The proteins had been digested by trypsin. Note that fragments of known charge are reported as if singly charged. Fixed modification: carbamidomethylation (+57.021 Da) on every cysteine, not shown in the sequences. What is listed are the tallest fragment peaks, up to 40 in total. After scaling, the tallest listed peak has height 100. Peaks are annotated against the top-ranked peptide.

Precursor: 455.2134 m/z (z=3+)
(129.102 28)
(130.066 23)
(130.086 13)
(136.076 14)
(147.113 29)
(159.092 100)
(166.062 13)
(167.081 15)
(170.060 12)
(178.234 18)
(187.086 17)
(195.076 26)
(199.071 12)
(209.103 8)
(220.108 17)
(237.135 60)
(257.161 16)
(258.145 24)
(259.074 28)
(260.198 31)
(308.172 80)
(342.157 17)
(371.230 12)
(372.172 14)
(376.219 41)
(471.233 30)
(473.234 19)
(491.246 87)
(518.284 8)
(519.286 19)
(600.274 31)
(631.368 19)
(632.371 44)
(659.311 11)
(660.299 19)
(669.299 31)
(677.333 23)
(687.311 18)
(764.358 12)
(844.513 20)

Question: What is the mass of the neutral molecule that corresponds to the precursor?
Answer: 1362.618 Da. Working: subtract the proton mass 1.00728 from the m/z, then multiply by 3.

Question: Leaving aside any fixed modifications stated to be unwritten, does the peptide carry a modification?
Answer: No, there is none to report.

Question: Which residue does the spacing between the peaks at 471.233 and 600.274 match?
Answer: The gap is 129.041, which matches glutamate (E), residue mass 129.043.

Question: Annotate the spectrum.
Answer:
147.113,y1
376.219,y3
491.246,y4
677.333,y5
764.358,y6
237.135,b2
308.172,b3
471.233,b4
600.274,b5
687.311,b6
129.102,y1-H2O
130.086,y1-NH3
257.161,y2-H2O
258.145,y2-NH3
473.234,y4-H2O
659.311,y5-H2O
660.299,y5-NH3
669.299,b6-H2O
209.103,internal-HA
136.076,Imm-Y
159.092,Imm-W

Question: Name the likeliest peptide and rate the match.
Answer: VHAYESWDTQK - almost certain, 99%